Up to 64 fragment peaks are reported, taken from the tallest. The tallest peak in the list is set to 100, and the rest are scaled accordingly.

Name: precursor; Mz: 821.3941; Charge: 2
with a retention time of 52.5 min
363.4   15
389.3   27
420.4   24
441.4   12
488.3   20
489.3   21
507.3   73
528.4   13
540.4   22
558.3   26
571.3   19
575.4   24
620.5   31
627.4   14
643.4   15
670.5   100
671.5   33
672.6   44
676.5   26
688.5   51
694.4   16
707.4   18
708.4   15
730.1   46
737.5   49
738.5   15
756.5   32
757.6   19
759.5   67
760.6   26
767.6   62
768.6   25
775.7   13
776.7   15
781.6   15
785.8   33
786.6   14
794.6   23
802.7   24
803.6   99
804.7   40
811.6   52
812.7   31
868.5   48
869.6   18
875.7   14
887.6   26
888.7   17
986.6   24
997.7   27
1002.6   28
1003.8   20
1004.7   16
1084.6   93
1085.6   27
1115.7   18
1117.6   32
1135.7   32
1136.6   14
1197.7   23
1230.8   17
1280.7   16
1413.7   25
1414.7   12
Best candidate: EVSELSETFISGSEK
How sure: almost certain
PTMs: none
Molecular formula: C70H112N16O29
Theoretical neutral mass: 1640.7781 Da
Bond coverage: 10 of 14
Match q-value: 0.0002
Source protein: GRIP and coiled-coil domain-containing protein 2 (Gcc2, Q8CHG3)
Residues: 431-445
Organism: Mus musculus
Fragment matches: y3 (363.4), y4 (420.4), y5-H2O (489.3), y5 (507.3), b5-H2O (540.4), b5 (558.3), y6 (620.5), b6-H2O (627.4), y13++ (707.4), y7 (767.6), y7 iso1 (768.6), y8 (868.5), y8 iso1 (869.6), b8 (875.7), y9 (997.7), y10 (1084.6), y10 iso1 (1085.6), b10-H2O (1117.6), b10 (1135.7), b10 iso1 (1136.6), y11 (1197.7), y13 (1413.7), y13 iso1 (1414.7)

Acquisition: Sample: Mus musculus. Sample conditions: run type: fraction series; material: brain; extract: whole proteome, in-gel tryptic digest; fraction: 3. Peptides were produced with trypsin as the protease. Mass spectrometer: LTQ Orbitrap. Fragmentation method: CID. MS2 resolution: low (0.5 m/z tolerance).